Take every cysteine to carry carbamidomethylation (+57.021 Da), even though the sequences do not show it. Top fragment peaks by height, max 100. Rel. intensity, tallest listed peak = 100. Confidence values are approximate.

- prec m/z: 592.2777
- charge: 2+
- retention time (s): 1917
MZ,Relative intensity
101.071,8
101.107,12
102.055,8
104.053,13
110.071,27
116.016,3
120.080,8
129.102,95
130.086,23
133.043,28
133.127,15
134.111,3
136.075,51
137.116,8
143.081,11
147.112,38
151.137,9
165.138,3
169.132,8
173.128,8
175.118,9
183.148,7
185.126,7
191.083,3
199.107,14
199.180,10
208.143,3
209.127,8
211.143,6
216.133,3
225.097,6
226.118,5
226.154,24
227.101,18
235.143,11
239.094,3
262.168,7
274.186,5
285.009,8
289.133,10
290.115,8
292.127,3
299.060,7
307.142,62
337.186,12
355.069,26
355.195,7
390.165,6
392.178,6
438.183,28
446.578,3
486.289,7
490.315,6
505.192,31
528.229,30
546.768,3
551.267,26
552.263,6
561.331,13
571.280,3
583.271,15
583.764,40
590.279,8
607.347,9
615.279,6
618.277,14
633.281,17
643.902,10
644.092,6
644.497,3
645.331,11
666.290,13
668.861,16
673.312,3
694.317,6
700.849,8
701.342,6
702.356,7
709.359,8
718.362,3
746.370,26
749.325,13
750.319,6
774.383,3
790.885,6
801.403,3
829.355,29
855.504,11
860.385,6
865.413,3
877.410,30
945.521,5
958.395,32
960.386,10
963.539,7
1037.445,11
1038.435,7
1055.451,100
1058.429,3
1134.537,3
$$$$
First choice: KPEYDIMCK
Certainty: near certain
Could also be: -
Mods: only the fixed ones
Elemental formula: C51H82N12O16S2
Matched intensity: 66%
Source protein: Obg-like ATPase 1 (OLA1, Q9NTK5)
Residues: 180-188
Protein's organism: Homo sapiens
Neutral mass: 1182.541 Da
Residues the ladder does not order: none
Matched peaks: 147.112 (y1), 307.142 (y2), 438.183 (y3), 551.267 (y4), 666.290 (y5), 829.355 (y6), 958.395 (y7), 1055.451 (y8), 528.229 (y8 2+), 226.154 (b2), 355.195 (b3), 633.281 (b5), 746.370 (b6), 877.410 (b7), 1037.445 (b8), 129.102 (y1-H2O), 130.086 (y1-NH3), 289.133 (y2-H2O), 290.115 (y2-NH3), 208.143 (b2-H2O), 209.127 (b2-NH3), 337.186 (b3-H2O), 615.279 (b5-H2O), 860.385 (b7-NH3), 101.107 (a1), 583.271 (parent-H2O 2+), 583.764 (parent-NH3 2+), 199.107 (int(PE-CO)), 227.101 (int(PE)), 390.165 (int(PEY)), 392.178 (int(YDI)), 505.192 (int(PEYD)), 618.277 (int(PEYDI)), 102.055 (imm. E), 104.053 (imm. M), 133.043 (imm. C(cam)), 136.075 (imm. Y)

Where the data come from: In terms of species, the sample is from Homo sapiens. The sample: extract: whole proteome; method: triplex SILAC (light/medium/heavy), basic reversed-phase fractionation, Q Exactive; silac mix: light lenalidomide 1 uM, medium lenalidomide 10 uM, heavy DMSO; fraction: 16. Spectra were acquired by HCD fragmentation.